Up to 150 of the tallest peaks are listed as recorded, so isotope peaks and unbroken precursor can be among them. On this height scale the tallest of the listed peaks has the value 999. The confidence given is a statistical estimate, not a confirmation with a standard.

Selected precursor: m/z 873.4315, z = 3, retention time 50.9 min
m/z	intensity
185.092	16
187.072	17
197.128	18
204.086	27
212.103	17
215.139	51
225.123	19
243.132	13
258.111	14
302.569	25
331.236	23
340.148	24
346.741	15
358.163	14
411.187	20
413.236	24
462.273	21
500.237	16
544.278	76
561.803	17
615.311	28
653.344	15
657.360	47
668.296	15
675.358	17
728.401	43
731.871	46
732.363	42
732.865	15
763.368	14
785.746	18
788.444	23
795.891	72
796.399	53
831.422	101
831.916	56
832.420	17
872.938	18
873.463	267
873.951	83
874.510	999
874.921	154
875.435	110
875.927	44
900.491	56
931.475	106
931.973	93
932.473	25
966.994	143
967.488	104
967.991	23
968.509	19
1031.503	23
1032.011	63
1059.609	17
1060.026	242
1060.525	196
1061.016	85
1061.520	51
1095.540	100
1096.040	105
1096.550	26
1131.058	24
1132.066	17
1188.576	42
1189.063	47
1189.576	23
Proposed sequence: ELDAAGEALSAGAPGADDRYSIALER
Conf.: highly likely
Calculated mass: 2617.2620 Da | Matched intensity: 41% | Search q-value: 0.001 | Order taken from the database: E1-L2, L9-S10, G12-A13, P14-D17, D18-R26
Peak annotations: 1060.026 is y21++, 1060.525 is y21++ 13C, 966.994 is y19++, 931.475 is y18++, 1096.040 is y22++ 13C, 967.488 is y19++ 13C, 831.422 is y16++, 1095.540 is y22++, 931.973 is y18++ 13C, 795.891 is y15++, 831.916 is y16++ 13C, 796.399 is y15++ 13C, 215.139 is a2, 731.871 is y13++, 1188.576 is y24++, 1096.550 is y22++ 13C2, 932.473 is y18++ 13C2, 340.148 is b3-H2O, 1131.058 is y23++, 1031.503 is y20++, 967.991 is y19++ 13C2, 411.187 is b4-H2O, 225.123 is b2-H2O, 561.803 is y9++, 832.420 is y16++ 13C2, 187.072 is int DA, 500.237 is b5, 668.296 is b7-H2O, 358.163 is b3, 258.111 is int DAA, 243.132 is b2

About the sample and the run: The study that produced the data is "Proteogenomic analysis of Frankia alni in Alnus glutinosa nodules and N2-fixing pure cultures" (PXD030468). Species: Frankia alni. The sample: strain: ACN14a. Peptides were generated by digestion with trypsin. The experiment used Q Exactive HF as its mass spectrometer.